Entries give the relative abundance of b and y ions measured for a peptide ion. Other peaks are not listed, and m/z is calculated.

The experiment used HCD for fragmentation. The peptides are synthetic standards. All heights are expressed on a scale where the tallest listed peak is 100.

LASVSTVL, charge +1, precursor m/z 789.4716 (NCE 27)
132.102	1	y1
185.128	24	b2
231.170	38	y2
272.160	67	b3
332.218	10	y3
371.229	100	b4
419.250	46	y4
458.261	53	b5
518.318	20	y5
559.309	95	b6
605.350	15	y6
658.377	92	b7
676.388	4	y7

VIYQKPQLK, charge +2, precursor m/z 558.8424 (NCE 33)
147.113	11	y1
213.160	33	b2
260.197	7	y2
371.235	4	y6^2
376.223	3	b3
388.255	2	y3
452.766	37	y7^2
485.308	82	y4
504.282	1	b4
509.308	17	y8^2
613.403	37	y5
741.462	23	y6
857.488	1	b7
904.525	100	y7
970.572	1	b8
1017.609	7	y8

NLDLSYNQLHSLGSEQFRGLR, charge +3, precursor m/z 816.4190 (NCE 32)
175.119	13	y1
228.134	51	b2
343.161	32	b3
345.224	4	y3
388.730	4	y6^2
456.245	3	b4
525.278	6	y9^2
543.277	4	b5
581.820	6	y10^2
625.336	20	y11^2
693.865	36	y12^2
750.408	26	y13^2
776.453	4	y6
814.437	16	y14^2
820.384	3	b7
871.458	38	y15^2
952.990	42	y16^2
992.527	2	y8
996.506	100	y17^2
1049.549	4	y9
1053.048	67	y18^2
1110.561	94	y19^2
1249.665	3	y11
1386.724	2	y12

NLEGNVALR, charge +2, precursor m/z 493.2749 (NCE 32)
175.119	8	y1
228.134	19	b2
288.203	4	y2
357.177	7	b3
359.240	11	y3
414.198	1	b4
458.309	6	y4
572.352	5	y5
629.373	61	y6
758.416	100	y7
871.500	3	y8

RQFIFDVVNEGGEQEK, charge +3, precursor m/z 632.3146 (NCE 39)
147.113	6	y1
276.155	4	y2
285.167	2	b2
324.153	2	y6^2
404.211	4	b6^2
404.214	4	y3
432.235	8	b3
533.257	2	y4
545.319	18	b4
590.278	6	y5
647.299	19	y6
692.388	5	b5
776.342	7	y7
807.415	100	b6
890.385	13	y8
906.483	20	b7
989.453	2	y9
1005.552	3	b8
1119.595	1	b9

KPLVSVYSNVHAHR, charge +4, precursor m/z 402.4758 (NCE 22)
175.119	4	y1
226.155	1	b2
260.641	2	y4^2
310.175	1	y5^2
312.178	2	y2
328.498	13	y8^3
339.239	7	b3
361.521	1	y9^3
367.196	6	y6^2
383.215	6	y3
410.712	42	y7^2
438.307	10	b4
492.244	100	y8^2
520.274	9	y4
525.340	30	b5
541.778	13	y9^2
585.294	6	y10^2
619.342	1	y5
624.408	18	b6
733.385	1	y6
820.417	1	y7

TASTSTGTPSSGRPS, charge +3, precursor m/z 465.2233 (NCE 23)
173.092	36	b2
203.103	2	y2
252.132	1	y5^2
260.124	5	b3
344.175	100	y7^2
359.204	2	y3
361.172	1	b4
394.698	2	y8^2
416.225	6	y4
503.257	14	y5
567.773	2	y12^2
590.289	17	y6
606.273	4	b7
611.289	13	y13^2
687.342	46	y7
707.321	5	b8
788.390	1	y8
845.411	4	y9
946.459	1	y10